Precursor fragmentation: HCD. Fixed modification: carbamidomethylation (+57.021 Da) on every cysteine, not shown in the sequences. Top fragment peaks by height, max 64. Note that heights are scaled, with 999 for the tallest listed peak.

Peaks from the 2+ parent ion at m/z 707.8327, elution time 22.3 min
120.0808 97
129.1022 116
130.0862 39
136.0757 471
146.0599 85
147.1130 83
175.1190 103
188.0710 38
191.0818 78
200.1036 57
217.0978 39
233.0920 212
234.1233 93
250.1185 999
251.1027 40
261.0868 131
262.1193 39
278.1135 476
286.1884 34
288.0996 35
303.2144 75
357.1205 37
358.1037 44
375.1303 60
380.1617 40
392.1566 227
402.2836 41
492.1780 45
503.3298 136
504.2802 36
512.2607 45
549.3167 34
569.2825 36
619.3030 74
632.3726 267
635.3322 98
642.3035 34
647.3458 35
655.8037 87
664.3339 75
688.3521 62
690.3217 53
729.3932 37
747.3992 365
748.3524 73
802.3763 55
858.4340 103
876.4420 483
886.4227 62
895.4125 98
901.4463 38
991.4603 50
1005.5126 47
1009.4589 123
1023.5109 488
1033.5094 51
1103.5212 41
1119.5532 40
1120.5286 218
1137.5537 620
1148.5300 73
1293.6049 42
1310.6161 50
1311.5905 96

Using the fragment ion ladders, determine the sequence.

The neutral mass is 1413.651 Da for the 2+ precursor at m/z 707.8327.

y series | from C-terminus | start H2O + H+ (19.018):
y1 147.1130: +128.0952 = K
y2 303.2144: +156.1014 = R
y3 402.2836: +99.0692 = V
y4 503.3298: +101.0462 = T
y5 632.3726: +129.0428 = E
y6 747.3992: +115.0266 = D
y7 876.4420: +129.0428 = E
y8 1023.5109: +147.0689 = F
y9 1137.5537: +114.0428 = N
Remainder from the last y ion to MH+: 277.10 = a gap consistent with N + Y

From the N-terminus, the b series, with one proton (1.007) as its origin:
b2 278.1135: +277.1062 = a gap consistent with N + Y
b3 392.1566: +114.0431 = N

The steps fix <gap 277.1062>NFEDETVRK, where a mass stands for residues that they leave open.

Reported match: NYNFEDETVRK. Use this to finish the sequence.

NY weighs 277.106, for the gap of 277.1062.
Total: 1413.652 Da calculated, 1413.651 Da from the precursor.

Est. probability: 0.99
Peak identities: 120.08 [imm F]; 129.10 [y1-H2O+]; 130.09 [y1-NH3+]; 136.08 [imm Y]; 147.11 [y1+]; 234.12 [internal NF-CO]; 250.12 [a2+]; 261.09 [b2-NH3+]; 262.12 [internal NF]; 278.11 [b2+]; 286.19 [y2-NH3+]; 303.21 [y2+]; 375.13 [b3-NH3+]; 392.16 [b3+]; 402.28 [y3+]; 503.33 [y4+]; 512.26 [y8++]; 569.28 [y9++]; 632.37 [y5+]; 642.30 [y10-NH3++]; 729.39 [y6-H2O+]; 747.40 [y6+]; 858.43 [y7-H2O+]; 876.44 [y7+]; 1023.51 [y8+]; 1119.55 [y9-H2O+]; 1120.53 [y9-NH3+]; 1137.55 [y9+]